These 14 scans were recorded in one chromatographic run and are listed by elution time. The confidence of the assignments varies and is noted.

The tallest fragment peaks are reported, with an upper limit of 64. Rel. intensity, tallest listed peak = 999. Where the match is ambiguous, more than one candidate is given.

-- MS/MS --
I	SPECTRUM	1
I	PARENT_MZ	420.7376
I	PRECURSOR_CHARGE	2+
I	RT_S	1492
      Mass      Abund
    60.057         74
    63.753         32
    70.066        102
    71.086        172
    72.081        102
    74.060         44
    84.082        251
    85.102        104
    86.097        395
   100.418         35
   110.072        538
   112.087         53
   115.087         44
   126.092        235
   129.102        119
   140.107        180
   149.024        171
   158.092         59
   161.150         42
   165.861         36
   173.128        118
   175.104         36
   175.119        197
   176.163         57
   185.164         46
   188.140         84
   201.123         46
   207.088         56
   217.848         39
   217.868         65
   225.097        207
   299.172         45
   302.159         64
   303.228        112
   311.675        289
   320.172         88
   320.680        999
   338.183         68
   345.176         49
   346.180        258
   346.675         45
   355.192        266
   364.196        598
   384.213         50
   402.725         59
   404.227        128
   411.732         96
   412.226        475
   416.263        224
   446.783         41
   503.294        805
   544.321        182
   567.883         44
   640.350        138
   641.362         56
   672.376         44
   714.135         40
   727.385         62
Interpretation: LSHSGK[+56.0262]R, probable, 90%
Intensity explained: 64%
Source protein: Mitochondrial dynamics protein MIEF1 (MIEF1, Q9NQG6)
Taxon: Homo sapiens
Stretches of unproven order: G5-K6
Marked peaks: [(320.680, "y5++"), (503.294, "y4+"), (364.196, "y6++"), (110.072, "imm H"), (412.226, "p-NH3++"), (86.097, "imm L/I"), (311.675, "y5-H2O++"), (355.192, "y6-H2O++"), (416.263, "y3+"), (225.097, "int. SH"), (175.119, "y1+"), (640.350, "y5+"), (173.128, "a2+"), (411.732, "p-H2O++"), (320.172, "b3-H2O+"), (338.183, "b3+"), (727.385, "y6+"), (158.092, "y1-NH3+"), (207.088, "int. SH-H2O"), (112.087, "imm R-NH3"), (201.123, "b2+")]

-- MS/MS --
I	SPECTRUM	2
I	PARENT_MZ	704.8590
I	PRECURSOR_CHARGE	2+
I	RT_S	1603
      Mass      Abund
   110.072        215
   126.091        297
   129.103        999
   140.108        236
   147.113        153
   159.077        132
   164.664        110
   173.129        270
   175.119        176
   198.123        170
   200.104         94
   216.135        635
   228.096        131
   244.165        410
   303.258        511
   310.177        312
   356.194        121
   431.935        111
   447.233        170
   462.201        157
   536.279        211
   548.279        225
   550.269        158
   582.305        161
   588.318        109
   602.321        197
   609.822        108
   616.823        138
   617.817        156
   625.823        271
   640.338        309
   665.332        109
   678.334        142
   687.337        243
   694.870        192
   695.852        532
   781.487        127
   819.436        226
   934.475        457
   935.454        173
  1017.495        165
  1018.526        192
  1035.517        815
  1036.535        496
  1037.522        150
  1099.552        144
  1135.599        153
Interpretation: GTSKTDSK[+56.0262]THYK, probable, 90%
Intensity explained: 47%
Source protein: Serine/arginine-rich splicing factor 10 (SRSF10, O75494)
Taxon: Homo sapiens
Stretches of unproven order: G1-T2, S7-K8
Marked peaks: [(129.103, "y1-H2O+"), (1035.517, "y8+"), (695.852, "p-H2O++"), (934.475, "y7+"), (310.177, "y2+"), (625.823, "y10++"), (819.436, "y6+"), (548.279, "y4+"), (110.072, "imm H"), (447.233, "y3+"), (1017.495, "y8-H2O+"), (582.305, "y9++"), (550.269, "b10++"), (147.113, "y1+"), (1099.552, "b10+"), (616.823, "y10-H2O++"), (159.077, "b2+"), (228.096, "b3-H2O+"), (356.194, "b4-H2O+")]

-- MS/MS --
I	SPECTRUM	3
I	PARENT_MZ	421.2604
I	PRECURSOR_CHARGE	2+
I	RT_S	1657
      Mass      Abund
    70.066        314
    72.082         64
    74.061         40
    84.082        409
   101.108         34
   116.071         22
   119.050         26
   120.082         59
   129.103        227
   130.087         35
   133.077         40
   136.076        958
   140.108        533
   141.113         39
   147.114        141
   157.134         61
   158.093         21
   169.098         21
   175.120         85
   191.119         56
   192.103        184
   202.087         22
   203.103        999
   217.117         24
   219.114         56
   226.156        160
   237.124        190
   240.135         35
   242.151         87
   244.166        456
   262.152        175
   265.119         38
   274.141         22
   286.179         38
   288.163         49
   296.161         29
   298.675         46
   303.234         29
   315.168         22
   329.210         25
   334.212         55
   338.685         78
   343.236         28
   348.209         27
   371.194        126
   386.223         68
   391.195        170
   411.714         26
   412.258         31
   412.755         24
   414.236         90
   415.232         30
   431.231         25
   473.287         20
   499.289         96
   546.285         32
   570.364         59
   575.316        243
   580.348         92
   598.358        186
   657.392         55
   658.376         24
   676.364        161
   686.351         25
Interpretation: K[+56.0262]GEKVPK, probable, 90%
Intensity explained: 37%
Source protein: Non-histone chromosomal protein HMG-17 (HMGN2, P05204)
Taxon: Homo sapiens
Stretches of unproven order: none
Marked peaks: [(244.166, "y2+"), (84.082, "imm K-NH3"), (70.066, "imm P"), (129.103, "y1-H2O+"), (598.358, "b5+"), (226.156, "y2-H2O+"), (147.114, "y1+"), (371.194, "b3+"), (499.289, "b4+"), (580.348, "b5-H2O+"), (414.236, "int. GEKV"), (242.151, "b2+"), (72.082, "imm V"), (157.134, "a1+"), (570.364, "a5+"), (657.392, "y6+"), (130.087, "y1-NH3+"), (101.108, "imm K"), (412.258, "p-H2O++"), (343.236, "y3+"), (348.209, "b6++"), (315.168, "int. GEK")]

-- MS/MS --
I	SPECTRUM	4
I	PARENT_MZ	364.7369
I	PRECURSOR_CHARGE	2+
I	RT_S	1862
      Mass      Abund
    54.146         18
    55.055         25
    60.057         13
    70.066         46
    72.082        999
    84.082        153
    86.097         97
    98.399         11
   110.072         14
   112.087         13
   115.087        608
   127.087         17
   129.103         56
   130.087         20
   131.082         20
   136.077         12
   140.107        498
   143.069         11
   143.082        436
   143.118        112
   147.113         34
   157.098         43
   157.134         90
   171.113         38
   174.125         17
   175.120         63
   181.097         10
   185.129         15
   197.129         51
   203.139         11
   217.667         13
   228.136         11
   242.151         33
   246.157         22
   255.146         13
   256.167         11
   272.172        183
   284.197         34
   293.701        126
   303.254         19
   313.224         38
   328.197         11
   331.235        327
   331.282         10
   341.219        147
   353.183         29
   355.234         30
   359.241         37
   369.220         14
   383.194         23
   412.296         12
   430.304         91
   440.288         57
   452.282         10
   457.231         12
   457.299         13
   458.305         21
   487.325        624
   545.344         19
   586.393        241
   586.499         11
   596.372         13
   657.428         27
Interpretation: AAVGVK[+56.0262]K, probable, 90%
Intensity explained: 73%
Source protein: Large ribosomal subunit protein uL4 (RPL4, P36578)
Taxon: Homo sapiens
Stretches of unproven order: none
Marked peaks: [(72.082, "imm V"), (487.325, "y4+"), (115.087, "a2+"), (143.082, "b2+"), (331.235, "y2+"), (586.393, "y5+"), (84.082, "imm K-NH3"), (341.219, "int. GVK[+56.0262]"), (293.701, "y5++"), (143.118, "int. AV-CO"), (430.304, "y3+"), (440.288, "int. VGVK[+56.0262]"), (129.103, "y1-H2O+"), (157.098, "int. VG"), (313.224, "y2-H2O+"), (171.113, "int. AV"), (147.113, "y1+"), (284.197, "int. VK[+56.0262]"), (242.151, "b3+"), (657.428, "y6+"), (130.087, "y1-NH3+"), (412.296, "y3-H2O+"), (256.167, "int. VGV"), (228.136, "int. AVG")]

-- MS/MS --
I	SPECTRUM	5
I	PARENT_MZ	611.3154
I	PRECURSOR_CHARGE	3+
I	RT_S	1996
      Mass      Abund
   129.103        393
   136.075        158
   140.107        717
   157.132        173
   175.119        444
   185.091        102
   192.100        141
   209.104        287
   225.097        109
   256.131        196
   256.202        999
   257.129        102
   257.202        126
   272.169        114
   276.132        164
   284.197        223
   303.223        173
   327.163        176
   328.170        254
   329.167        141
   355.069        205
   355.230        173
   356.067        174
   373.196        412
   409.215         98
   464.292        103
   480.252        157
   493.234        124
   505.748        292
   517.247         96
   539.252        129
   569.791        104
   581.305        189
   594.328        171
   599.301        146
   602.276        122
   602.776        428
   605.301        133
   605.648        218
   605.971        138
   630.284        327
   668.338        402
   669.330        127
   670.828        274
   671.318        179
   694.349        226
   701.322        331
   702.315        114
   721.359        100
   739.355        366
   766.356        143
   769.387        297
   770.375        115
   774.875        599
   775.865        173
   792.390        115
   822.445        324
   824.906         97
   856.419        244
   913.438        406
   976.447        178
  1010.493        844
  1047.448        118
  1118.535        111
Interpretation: K[+56.0262]VAHSDKPGSTSTASFR, likely, 80%
Marked peaks: [(256.202, "a2+"), (1010.493, "y10+"), (774.875, "y15++"), (175.119, "y1+"), (913.438, "y9+"), (668.338, "y6+"), (739.355, "y14++"), (822.445, "b7+"), (769.387, "y7+"), (505.748, "y10++"), (209.104, "int. AH"), (670.828, "y13++"), (856.419, "y8+"), (694.349, "b6+"), (284.197, "b2+"), (605.648, "p-NH3+++"), (581.305, "y5+"), (157.132, "a1+"), (355.230, "b3+"), (480.252, "y4+"), (766.356, "y15-NH3++"), (605.301, "p-H2O+++"), (225.097, "int. HS"), (569.791, "y11++"), (409.215, "y3+")]

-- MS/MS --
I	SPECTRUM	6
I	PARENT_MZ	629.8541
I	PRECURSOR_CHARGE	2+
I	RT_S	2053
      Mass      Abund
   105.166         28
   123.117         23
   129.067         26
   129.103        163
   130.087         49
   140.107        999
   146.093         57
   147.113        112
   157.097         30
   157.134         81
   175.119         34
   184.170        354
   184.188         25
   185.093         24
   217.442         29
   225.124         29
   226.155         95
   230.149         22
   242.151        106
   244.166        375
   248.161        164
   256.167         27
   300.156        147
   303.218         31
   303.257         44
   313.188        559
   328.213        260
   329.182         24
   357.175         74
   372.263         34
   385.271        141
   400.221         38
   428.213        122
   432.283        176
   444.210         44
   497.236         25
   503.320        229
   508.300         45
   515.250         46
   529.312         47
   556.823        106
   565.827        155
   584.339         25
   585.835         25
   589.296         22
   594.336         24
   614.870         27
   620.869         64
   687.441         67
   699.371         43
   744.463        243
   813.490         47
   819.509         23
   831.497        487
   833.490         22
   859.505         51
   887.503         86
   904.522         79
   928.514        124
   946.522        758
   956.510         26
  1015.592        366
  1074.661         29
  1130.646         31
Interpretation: K[+56.0262]AGDITNK[+56.0262]ATK, probable, 90%
Intensity explained: 40%
Source protein: Integrin-binding sialoprotein (IBSP, P21815)
Taxon: Homo sapiens
Stretches of unproven order: K1-A2, I5-N7, K8-A9
Marked peaks: [(946.522, "y8+"), (313.188, "b3+"), (831.497, "y7+"), (503.320, "y4+"), (248.161, "y2+"), (129.103, "y1-H2O+"), (928.514, "y8-H2O+"), (428.213, "b4+"), (147.113, "y1+"), (157.134, "a1+"), (357.175, "int. AGDI"), (130.087, "y1-NH3+"), (813.490, "y7-H2O+"), (444.210, "int. DITN"), (400.221, "a4+"), (256.167, "b2+"), (329.182, "int. ITN"), (230.149, "y2-H2O+")]

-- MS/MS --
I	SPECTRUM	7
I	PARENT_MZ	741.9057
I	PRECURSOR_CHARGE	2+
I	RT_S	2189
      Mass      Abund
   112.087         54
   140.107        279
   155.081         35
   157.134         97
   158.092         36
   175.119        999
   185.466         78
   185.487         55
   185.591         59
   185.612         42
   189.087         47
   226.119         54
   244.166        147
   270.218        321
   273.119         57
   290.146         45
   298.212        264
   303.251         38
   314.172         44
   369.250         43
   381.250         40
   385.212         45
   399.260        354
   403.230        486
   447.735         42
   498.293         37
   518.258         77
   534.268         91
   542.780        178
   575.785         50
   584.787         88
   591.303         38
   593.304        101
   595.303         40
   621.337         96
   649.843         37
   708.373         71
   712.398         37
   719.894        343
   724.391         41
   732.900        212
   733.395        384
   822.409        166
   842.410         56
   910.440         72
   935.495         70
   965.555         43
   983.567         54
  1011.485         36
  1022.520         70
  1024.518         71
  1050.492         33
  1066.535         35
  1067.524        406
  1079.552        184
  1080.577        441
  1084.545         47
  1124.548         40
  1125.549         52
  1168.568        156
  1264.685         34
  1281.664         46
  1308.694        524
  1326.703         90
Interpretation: K[+56.0262]LTPQGQRDLDR, probable, 90%
Intensity explained: 68%
Source protein: Small ribosomal subunit protein eS19 (RPS19, P39019)
Taxon: Homo sapiens
Stretches of unproven order: P4-R8
Marked peaks: [(175.119, "y1+"), (1308.694, "b11+"), (403.230, "y3+"), (1080.577, "b9+"), (1067.524, "y9-NH3+"), (733.395, "p-NH3++"), (399.260, "b3+"), (270.218, "a2+"), (298.212, "b2+"), (732.900, "p-H2O++"), (542.780, "y9++"), (1168.568, "y10-NH3+"), (593.304, "y10++"), (157.134, "a1+"), (534.268, "y9-NH3++"), (584.787, "y10-NH3++"), (518.258, "y4+"), (273.119, "y2-NH3+"), (842.410, "y7-NH3+"), (112.087, "imm R-NH3"), (226.119, "int. PQ"), (1084.545, "y9+"), (1281.664, "y11-NH3+"), (290.146, "y2+"), (965.555, "b8+"), (381.250, "b3-H2O+"), (649.843, "y11++"), (158.092, "y1-NH3+"), (1066.535, "y9-H2O+")]

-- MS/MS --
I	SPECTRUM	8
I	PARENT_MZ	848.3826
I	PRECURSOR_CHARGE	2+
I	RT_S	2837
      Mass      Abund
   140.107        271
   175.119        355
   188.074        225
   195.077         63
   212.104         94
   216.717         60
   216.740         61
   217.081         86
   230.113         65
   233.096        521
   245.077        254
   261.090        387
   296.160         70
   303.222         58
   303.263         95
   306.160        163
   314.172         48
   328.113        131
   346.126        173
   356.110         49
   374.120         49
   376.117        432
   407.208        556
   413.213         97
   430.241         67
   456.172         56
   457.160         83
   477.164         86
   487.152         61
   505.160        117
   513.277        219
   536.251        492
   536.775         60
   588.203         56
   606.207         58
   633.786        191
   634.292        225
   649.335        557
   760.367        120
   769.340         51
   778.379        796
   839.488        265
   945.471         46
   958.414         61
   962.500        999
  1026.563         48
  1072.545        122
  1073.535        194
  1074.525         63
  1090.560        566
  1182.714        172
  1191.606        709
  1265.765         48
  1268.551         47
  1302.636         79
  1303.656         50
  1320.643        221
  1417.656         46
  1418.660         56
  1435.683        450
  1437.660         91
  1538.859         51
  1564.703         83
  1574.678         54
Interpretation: MEDETQK[+56.0262]ELETMR, probable, 90%
Intensity explained: 77%
Source protein: Phosphatidylinositol transfer protein beta isoform (PITPNB, P48739)
Taxon: Homo sapiens
Stretches of unproven order: none
Marked peaks: [(962.500, "y7+"), (778.379, "y6+"), (1191.606, "y9+"), (1090.560, "y8+"), (649.335, "y5+"), (407.208, "y3+"), (233.096, "a2+"), (536.251, "y4+"), (1435.683, "y11+"), (376.117, "b3+"), (261.090, "b2+"), (175.119, "y1+"), (245.077, "int. ED"), (1320.643, "y10+"), (1073.535, "y8-NH3+"), (346.126, "int. DET"), (306.160, "y2+"), (328.113, "int. DET-H2O"), (1072.545, "y8-H2O+"), (760.367, "y6-H2O+"), (505.160, "b4+"), (212.104, "int. TQ-H2O"), (477.164, "a4+"), (217.081, "int. ED-CO"), (1564.703, "y12+"), (1302.636, "y10-H2O+"), (296.160, "int. K[+56.0262]E-H2O"), (230.113, "int. TQ"), (487.152, "b4-H2O+"), (536.775, "y8-H2O++"), (606.207, "b5+"), (1418.660, "y11-NH3+"), (588.203, "b5-H2O+"), (356.110, "int. EDE-H2O"), (374.120, "int. EDE"), (314.172, "int. K[+56.0262]E"), (945.471, "y7-NH3+"), (1417.656, "y11-H2O+")]

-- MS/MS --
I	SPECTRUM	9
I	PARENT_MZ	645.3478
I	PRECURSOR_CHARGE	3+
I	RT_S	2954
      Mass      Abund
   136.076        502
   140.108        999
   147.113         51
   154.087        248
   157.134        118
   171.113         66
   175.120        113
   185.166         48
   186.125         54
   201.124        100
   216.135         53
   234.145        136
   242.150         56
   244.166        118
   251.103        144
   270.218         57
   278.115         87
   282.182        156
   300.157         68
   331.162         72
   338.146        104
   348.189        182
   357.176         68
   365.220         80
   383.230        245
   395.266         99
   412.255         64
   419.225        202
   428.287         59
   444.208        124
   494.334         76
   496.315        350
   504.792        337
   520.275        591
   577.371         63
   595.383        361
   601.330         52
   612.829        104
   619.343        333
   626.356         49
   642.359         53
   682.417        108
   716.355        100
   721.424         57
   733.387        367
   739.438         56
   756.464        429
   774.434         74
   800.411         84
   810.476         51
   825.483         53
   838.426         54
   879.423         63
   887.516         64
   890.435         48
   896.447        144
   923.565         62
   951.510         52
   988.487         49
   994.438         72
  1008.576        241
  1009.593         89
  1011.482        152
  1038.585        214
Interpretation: TPK[+56.0262]IVSGK[+56.0262]DYNVTANSK, possible, 60%
Marked peaks: [(520.275, "y5+"), (136.076, "imm Y"), (733.387, "y7+"), (595.383, "b5+"), (496.315, "b4+"), (619.343, "y6+"), (383.230, "b3+"), (1038.585, "b9+"), (419.225, "y4+"), (348.189, "y3+"), (282.182, "int. PK[+56.0262]"), (1011.482, "y9+"), (896.447, "y8+"), (234.145, "y2+"), (444.208, "int. SGK[+56.0262]D"), (682.417, "b6+"), (201.124, "int. VT"), (716.355, "y7-NH3+"), (395.266, "int. PK[+56.0262]I"), (278.115, "int. YN"), (365.220, "b3-H2O+"), (494.334, "int. PK[+56.0262]IV"), (331.162, "y3-NH3+"), (300.157, "int. K[+56.0262]D"), (357.176, "int. GK[+56.0262]D"), (171.113, "a2+"), (879.423, "y8-NH3+"), (577.371, "b5-H2O+"), (923.565, "b8+"), (721.424, "b7-H2O+"), (739.438, "b7+"), (242.150, "int. GK[+56.0262]"), (216.135, "y2-H2O+"), (601.330, "b10++"), (147.113, "y1+")]

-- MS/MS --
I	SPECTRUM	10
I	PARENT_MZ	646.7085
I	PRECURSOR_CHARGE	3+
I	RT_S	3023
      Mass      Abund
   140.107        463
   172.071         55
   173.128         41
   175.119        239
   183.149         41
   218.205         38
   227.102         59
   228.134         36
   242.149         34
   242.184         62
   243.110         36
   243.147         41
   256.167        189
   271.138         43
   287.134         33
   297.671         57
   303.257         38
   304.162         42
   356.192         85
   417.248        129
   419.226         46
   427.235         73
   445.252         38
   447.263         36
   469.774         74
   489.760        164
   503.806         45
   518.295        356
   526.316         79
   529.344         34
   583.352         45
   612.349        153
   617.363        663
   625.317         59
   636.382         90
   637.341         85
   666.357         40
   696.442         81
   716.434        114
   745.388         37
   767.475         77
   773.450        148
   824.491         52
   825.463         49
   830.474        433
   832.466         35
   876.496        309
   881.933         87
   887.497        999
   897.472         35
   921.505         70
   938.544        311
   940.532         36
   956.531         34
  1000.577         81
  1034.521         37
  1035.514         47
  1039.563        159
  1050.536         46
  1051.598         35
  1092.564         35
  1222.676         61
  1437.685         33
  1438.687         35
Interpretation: IKVNGK[+56.0262]AGNLGGGVVTIER, probable, 90%
Intensity explained: 63%
Source protein: Large ribosomal subunit protein eL22 (RPL22, P35268)
Taxon: Homo sapiens
Stretches of unproven order: I1-K2, V3-K6
Marked peaks: [(887.497, "y9+"), (617.363, "y5+"), (830.474, "y8+"), (518.295, "y4+"), (938.544, "b9+"), (175.119, "y1+"), (256.167, "int. K[+56.0262]A"), (773.450, "y7+"), (417.248, "y3+"), (716.434, "y6+"), (356.192, "int. NGK[+56.0262]"), (1000.577, "y10+"), (696.442, "b6+"), (526.316, "b10++"), (767.475, "b7+"), (469.774, "b9++"), (921.505, "b9-NH3+"), (242.184, "b2+"), (1222.676, "b13+"), (172.071, "int. NG"), (824.491, "b8+"), (271.138, "int. VNG"), (304.162, "y2+"), (243.110, "int. AGN"), (228.134, "int. NL"), (242.149, "int. GK[+56.0262]"), (287.134, "y2-NH3+")]

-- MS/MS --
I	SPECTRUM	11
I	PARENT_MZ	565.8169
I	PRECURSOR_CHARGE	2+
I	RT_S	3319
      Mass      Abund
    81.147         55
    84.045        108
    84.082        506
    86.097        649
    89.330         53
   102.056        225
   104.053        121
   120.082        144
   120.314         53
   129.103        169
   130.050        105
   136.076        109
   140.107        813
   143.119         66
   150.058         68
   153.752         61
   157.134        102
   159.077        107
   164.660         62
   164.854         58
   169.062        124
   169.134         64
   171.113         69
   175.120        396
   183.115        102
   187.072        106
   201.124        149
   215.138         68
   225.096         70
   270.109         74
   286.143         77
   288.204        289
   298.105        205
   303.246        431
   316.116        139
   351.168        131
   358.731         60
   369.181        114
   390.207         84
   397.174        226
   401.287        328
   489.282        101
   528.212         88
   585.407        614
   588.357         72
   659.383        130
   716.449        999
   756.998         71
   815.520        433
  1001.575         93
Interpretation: EGEVMK[+56.0262]LLR, probable, 90%
Intensity explained: 56%
Source protein: Mitochondrial disaggregase (CLPB, Q9H078)
Taxon: Homo sapiens
Stretches of unproven order: none
Marked peaks: [(716.449, "y5+"), (86.097, "imm L/I"), (585.407, "y4+"), (815.520, "y6+"), (175.120, "y1+"), (401.287, "y3+"), (288.204, "y2+"), (397.174, "b4-H2O+"), (102.056, "a1+"), (298.105, "b3-H2O+"), (316.116, "b3+"), (169.062, "b2-H2O+"), (104.053, "imm M"), (84.045, "imm E-H2O"), (159.077, "a2+"), (187.072, "b2+"), (1001.575, "y8+"), (528.212, "b5-H2O+"), (286.143, "int. GEV"), (358.731, "y5++")]

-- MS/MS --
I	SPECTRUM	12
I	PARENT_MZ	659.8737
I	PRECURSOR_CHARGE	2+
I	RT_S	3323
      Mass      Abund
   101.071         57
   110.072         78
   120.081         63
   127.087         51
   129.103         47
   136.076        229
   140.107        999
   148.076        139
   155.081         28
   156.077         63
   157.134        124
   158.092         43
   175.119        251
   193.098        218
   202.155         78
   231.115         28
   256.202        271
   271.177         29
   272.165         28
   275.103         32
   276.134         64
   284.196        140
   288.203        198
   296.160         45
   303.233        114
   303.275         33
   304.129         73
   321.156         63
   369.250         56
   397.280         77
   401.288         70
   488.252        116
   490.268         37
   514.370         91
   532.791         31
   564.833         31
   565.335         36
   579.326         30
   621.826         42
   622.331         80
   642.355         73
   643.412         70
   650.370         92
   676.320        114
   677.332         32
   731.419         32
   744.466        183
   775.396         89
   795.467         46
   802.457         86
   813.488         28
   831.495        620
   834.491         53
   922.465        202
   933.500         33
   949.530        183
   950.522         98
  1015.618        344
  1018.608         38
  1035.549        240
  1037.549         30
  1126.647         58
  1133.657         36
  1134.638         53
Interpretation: K[+56.0262]VLFVGESDIR, probable, 85%
Intensity explained: 28%
Source protein: HCLS1-binding protein 3 (HS1BP3, Q53T59)
Taxon: Homo sapiens
Stretches of unproven order: G6-E7, S8-D9
Marked peaks: [(256.202, "a2+"), (175.119, "y1+"), (1035.549, "y9+"), (922.465, "y8+"), (288.203, "y2+"), (284.196, "b2+"), (157.134, "a1+"), (676.320, "y6+"), (775.396, "y7+"), (397.280, "b3+"), (643.412, "b5+"), (120.081, "imm F"), (1134.638, "y10+"), (158.092, "y1-NH3+"), (490.268, "y4+"), (271.177, "y2-NH3+")]

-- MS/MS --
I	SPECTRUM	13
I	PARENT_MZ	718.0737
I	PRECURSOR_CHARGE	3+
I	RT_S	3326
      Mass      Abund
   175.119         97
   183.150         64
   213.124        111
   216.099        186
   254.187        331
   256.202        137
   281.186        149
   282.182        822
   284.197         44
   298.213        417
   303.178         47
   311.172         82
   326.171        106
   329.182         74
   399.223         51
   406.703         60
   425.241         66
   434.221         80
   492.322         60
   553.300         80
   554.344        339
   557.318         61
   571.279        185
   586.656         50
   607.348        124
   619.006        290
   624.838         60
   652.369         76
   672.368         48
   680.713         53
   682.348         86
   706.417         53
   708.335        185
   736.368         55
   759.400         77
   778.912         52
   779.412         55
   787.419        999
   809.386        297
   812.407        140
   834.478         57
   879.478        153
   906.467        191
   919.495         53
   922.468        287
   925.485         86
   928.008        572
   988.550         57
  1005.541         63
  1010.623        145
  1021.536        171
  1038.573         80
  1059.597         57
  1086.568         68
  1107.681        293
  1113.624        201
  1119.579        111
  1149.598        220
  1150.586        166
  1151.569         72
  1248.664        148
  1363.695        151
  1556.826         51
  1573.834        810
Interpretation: LK[+56.0262]PK[+56.0262]PIDVQVITHHMQR, probable, 90%
Intensity explained: 69%
Source protein: Actin-related protein 3 (ACTR3, P61158)
Taxon: Homo sapiens
Stretches of unproven order: L1-K2, P5-I6
Marked peaks: [(787.419, "y13++"), (282.182, "int. K[+56.0262]P"), (1573.834, "y13+"), (928.008, "y15++"), (298.213, "b2+"), (254.187, "int. K[+56.0262]P-CO"), (809.386, "y6+"), (619.006, "y15+++"), (922.468, "y7+"), (1149.598, "y9+"), (571.279, "y4+"), (708.335, "y5+"), (1021.536, "y8+"), (879.478, "y14++"), (1363.695, "y11+"), (281.186, "b2-NH3+"), (1248.664, "y10+"), (607.348, "int. PK[+56.0262]PID"), (326.171, "int. PID"), (175.119, "y1+"), (682.348, "y11++"), (553.300, "int. PIDVQ"), (434.221, "y3+"), (652.369, "int. PIDVQV"), (425.241, "int. PIDV"), (624.838, "y10++"), (492.322, "int. PK[+56.0262]PI"), (779.412, "y13-NH3++ M+1"), (919.495, "y15-NH3++"), (706.417, "int. PK[+56.0262]PIDV"), (778.912, "y13-NH3++"), (586.656, "y14+++"), (303.178, "y2+")]

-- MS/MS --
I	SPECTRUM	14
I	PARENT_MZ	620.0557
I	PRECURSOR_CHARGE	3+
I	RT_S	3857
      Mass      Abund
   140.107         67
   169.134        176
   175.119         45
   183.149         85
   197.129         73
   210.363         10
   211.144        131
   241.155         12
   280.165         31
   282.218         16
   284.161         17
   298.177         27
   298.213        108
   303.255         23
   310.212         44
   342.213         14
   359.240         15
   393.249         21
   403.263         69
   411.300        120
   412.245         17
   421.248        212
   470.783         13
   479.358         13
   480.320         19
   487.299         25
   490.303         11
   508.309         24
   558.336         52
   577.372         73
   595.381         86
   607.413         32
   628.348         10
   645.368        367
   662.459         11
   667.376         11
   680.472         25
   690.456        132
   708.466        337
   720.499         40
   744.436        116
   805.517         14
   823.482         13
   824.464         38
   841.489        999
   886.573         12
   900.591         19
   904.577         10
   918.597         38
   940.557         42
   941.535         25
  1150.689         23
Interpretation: LK[+56.0262]LPSIPLVPVSAQK[+56.0262]R, probable, 85%
Intensity explained: 92%
Source protein: Mitochondrial import receptor subunit TOM34 (TOMM34, Q15785)
Taxon: Homo sapiens
Stretches of unproven order: L1-K2, P4-S5
Marked peaks: [(841.489, "y7+"), (645.368, "y5+"), (708.466, "b6+"), (421.248, "y7++"), (169.134, "int. VP-CO"), (690.456, "b6-H2O+"), (211.144, "int. LP"), (411.300, "b3+"), (744.436, "y6+"), (298.213, "b2+"), (595.381, "b5+"), (183.149, "int. LP-CO"), (577.372, "b5-H2O+"), (197.129, "int. VP"), (403.263, "b7++"), (558.336, "y4+"), (175.119, "y1+"), (310.212, "int. PLV"), (940.557, "y8+"), (918.597, "b8+"), (824.464, "y7-NH3+"), (280.165, "int. LPS-H2O"), (298.177, "int. LPS"), (680.472, "a6+"), (487.299, "y3+"), (508.309, "int. PSIPL"), (1150.689, "y10+"), (900.591, "b8-H2O+"), (284.161, "int. PVS"), (412.245, "y7-H2O++"), (359.240, "y2+"), (342.213, "y2-NH3+"), (805.517, "b7+"), (823.482, "y7-H2O+"), (470.783, "y8++"), (667.376, "int. PVSAQK[+56.0262]")]

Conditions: Source organism: Homo sapiens. The study asks how pediatric glioma histone H3.3 mutations (K27M, G34R, G34V) affect histone modifications alongside aberrant DNA repair. U2OS cells expressing SNAP-tagged wild-type or mutant H3.3 were extracted, and histone bands were profiled for post-translational modifications by label-free LC-MS/MS, with solvent blanks included. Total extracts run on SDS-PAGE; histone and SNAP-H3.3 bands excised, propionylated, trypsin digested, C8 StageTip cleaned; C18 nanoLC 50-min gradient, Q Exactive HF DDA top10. Conditions of this sample: strain: U2OS; material: cells (histone gel bands from total extract). The protease used was trypsin. Which instrument and fragmentation? Q Exactive HF and HCD.